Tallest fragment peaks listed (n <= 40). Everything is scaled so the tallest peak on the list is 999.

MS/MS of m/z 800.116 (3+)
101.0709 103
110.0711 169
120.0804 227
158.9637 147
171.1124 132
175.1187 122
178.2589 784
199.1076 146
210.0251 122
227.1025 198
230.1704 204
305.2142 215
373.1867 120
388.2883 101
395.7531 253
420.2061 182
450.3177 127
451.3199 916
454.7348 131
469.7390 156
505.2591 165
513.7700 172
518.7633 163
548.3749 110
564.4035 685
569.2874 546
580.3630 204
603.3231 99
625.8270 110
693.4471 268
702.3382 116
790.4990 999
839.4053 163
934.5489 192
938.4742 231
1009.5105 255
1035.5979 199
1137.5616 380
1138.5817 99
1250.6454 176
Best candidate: TPFQVEHVAQLLTGSPELK[TMTpro]
Conf.: 99%
Modified residues: a TMTpro tag on K19
Calculated monoisotopic mass: 2397.3229 Da
Explained intensity: 73%
Bond coverage: 12 of 18
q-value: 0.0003
Protein's organism: Mus musculus
Measured neutral mass: 2397.326 Da
Ions assigned: imm. Q at 101.0709, imm. H at 110.0711, imm. F at 120.0804, a2 at 171.1124, b2 at 199.1076, PE internal at 227.1025, intact tag at 305.2142, PFQ internal at 373.1867, y4^2 at 395.7531, b7^2 at 420.2061, y1 at 451.3199, b8^2 at 469.7390, b9^2 at 505.2591, y2 at 564.4035, b10^2 at 569.2874, b11^2 at 625.8270, y3 at 693.4471, y4 at 790.4990, b7 at 839.4053, y6 at 934.5489, b8 at 938.4742, b9 at 1009.5105, y7 at 1035.5979, b10 at 1137.5616, b11 at 1250.6454

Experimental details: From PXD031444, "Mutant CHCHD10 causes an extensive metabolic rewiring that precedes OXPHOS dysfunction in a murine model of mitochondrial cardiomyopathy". Source species: Mus musculus. Recorded for this sample: material: heart. Enzyme used for proteolysis: trypsin. Tandem mass spectra were obtained on Orbitrap Fusion Lumos by means of HCD fragmentation.